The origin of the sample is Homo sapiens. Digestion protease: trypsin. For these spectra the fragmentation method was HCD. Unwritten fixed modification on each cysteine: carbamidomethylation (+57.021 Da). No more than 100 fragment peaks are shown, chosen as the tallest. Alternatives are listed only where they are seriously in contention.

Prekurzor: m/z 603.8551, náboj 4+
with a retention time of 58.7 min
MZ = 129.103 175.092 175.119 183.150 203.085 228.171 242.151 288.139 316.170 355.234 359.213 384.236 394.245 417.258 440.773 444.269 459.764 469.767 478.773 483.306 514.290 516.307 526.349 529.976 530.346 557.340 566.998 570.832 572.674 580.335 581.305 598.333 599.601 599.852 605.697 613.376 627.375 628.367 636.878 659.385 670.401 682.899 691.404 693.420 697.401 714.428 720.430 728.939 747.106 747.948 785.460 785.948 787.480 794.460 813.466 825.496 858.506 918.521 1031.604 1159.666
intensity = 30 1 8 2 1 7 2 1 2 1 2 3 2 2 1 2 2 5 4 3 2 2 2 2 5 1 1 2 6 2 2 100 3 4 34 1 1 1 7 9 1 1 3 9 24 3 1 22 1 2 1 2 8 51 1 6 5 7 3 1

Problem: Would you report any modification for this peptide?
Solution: No, nothing to report.

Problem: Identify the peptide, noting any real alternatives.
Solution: RVQVDVKMAILQIMKELNKR
Match probability: 99%

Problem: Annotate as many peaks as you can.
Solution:
m/z 598.33: b5+
m/z 794.46: y13++
m/z 605.70: y15+++
m/z 697.40: b6+
m/z 728.94: y12++
m/z 693.42: y11++
m/z 659.39: y5+
m/z 175.12: y1+
m/z 787.48: y6+
m/z 636.88: y10++
m/z 228.17: int(VK)
m/z 918.52: y7+
m/z 825.50: b7+
m/z 572.67: y14+++
m/z 469.77: b8-H2O++
m/z 858.51: y14++
m/z 530.35: y4+
m/z 478.77: b8++
m/z 599.85: precursor-NH3++++ isotope
m/z 1031.60: y8+
m/z 483.31: b4+
m/z 599.60: precursor-NH3++++
m/z 384.24: b3+
m/z 691.40: b12++
m/z 580.34: y9++
m/z 581.31: b5-NH3+
m/z 459.76: y7++
m/z 516.31: y8++
m/z 417.26: y3+
m/z 359.21: int(VKM)
m/z 570.83: b10++
m/z 316.17: int(MAI)
m/z 394.25: y6++
m/z 785.95: y13-NH3++
m/z 747.95: b13++
m/z 242.15: int(LQ)
m/z 529.98: y13+++
m/z 514.29: b9++
m/z 1159.67: y9+
m/z 627.38: b11++
m/z 203.09: int(MA)
m/z 785.46: y13-H2O++
m/z 355.23: int(ILQ)
m/z 175.09: int(MA-CO)
m/z 720.43: y12-NH3++
m/z 813.47: b14++